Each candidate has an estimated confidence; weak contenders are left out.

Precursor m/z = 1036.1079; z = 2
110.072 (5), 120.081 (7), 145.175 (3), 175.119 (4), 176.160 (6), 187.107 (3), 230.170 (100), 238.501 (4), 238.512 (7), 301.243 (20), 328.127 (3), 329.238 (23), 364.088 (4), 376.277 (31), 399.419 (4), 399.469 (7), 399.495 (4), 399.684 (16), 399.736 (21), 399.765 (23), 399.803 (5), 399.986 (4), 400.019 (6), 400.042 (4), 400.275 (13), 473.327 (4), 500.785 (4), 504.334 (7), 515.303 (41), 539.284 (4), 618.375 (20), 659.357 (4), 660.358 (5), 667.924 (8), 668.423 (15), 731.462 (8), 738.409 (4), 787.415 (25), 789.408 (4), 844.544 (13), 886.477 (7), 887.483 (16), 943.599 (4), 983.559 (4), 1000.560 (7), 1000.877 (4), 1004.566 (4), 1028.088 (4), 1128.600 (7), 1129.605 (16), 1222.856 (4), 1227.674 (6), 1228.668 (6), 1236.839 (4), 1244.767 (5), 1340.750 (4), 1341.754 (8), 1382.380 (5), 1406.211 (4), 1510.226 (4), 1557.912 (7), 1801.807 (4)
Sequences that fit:
- (+229.16)-VADGSQVLEVLLNQK(+229.16)	0.99
PTMs: a TMT 6/10/11-plex tag on the N-terminus and a TMT 6/10/11-plex tag on K15 | Calculated mass: 2070.2090 Da | Precursor error: -3.8 ppm | Intensity explained: 54%
Peak annotations: y1 376.277; y2 504.334; y3 618.375; y4 731.462; y5 844.544; y6 943.599; b1 329.238; b2 400.275; b3 515.303; b5 659.357; b6 787.415; b7 886.477; b9 1128.600; b10 1227.674; b11 1340.750; a1 301.243; intact tag 230.170; b10 M+1 1228.668

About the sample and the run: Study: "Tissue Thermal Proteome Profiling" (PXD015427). The sample material stems from Rattus norvegicus. Heated tissue or blood lysates processed with modified SP3, trypsin digestion, TMT10 labelling; shotgun LC-MS/MS on Q Exactive and Orbitrap Fusion Lumos. Digestion was done with trypsin. These are HCD spectra.